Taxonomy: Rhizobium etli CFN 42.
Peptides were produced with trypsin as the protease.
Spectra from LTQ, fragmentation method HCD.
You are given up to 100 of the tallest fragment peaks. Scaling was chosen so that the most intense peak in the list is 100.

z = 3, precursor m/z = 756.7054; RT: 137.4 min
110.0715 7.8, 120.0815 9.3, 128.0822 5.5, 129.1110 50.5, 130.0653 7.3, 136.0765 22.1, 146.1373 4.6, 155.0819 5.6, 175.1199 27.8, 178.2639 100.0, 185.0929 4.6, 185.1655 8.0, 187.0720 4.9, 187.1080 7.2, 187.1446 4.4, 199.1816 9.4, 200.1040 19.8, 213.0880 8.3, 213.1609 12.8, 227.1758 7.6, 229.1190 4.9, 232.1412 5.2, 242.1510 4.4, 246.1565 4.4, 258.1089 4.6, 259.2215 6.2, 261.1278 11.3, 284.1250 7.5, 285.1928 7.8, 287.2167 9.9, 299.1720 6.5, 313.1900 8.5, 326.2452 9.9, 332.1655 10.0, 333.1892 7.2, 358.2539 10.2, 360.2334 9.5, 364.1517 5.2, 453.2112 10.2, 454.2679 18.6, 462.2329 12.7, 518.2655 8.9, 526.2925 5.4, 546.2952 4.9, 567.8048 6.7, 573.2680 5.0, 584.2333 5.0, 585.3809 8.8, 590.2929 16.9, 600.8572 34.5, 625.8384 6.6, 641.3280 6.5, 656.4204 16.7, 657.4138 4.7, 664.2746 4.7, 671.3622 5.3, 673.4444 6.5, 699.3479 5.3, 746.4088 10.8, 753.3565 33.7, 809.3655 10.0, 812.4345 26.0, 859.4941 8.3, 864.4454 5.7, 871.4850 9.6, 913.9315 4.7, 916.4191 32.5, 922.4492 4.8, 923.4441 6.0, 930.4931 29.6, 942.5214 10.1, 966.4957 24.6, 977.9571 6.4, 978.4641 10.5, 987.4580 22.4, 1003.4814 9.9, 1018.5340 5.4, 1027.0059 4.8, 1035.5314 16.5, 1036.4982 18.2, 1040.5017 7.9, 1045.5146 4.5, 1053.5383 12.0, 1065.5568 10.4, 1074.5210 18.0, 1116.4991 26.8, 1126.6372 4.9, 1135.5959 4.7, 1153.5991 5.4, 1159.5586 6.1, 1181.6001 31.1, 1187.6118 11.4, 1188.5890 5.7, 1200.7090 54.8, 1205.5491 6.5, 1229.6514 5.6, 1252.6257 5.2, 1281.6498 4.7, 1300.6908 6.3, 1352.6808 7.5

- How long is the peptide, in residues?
  20 residues in total.

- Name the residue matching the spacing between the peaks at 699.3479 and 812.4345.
  The gap comes to 113.0866. The residue that fits is leucine or isoleucine (L/I), residue mass 113.0841.

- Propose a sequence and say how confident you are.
  YVAHLDLPGSVEAYYQETGR (firm)

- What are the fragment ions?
  175.1199 = y1, 232.1412 = y2, 333.1892 = y3, 462.2329 = y4, 590.2929 = y5, 753.3565 = y6, 916.4191 = y7, 987.4580 = y8, 1116.4991 = y9, 1003.4814 = y18++, 699.3479 = b6, 812.4345 = b7, 966.4957 = b9, 1053.5383 = b10, 1281.6498 = b12, 641.3280 = b12++, 1352.6808 = b13, 573.2680 = y5-NH3, 1035.5314 = b10-H2O, 518.2655 = b10-H2O++, 567.8048 = b11-H2O++, 364.1517 = internal EAY, 584.2333 = internal YYQE, 110.0715 = imm(H), 136.0765 = imm(Y)
Likely co-fragmented peptide: AGAGEALALSPAAWAR (2+, m/z 756.41): 200.1040 = b3, 246.1565 = y2, 671.3622 = y6, 871.4850 = y8, 942.5214 = y9, 1126.6372 = y11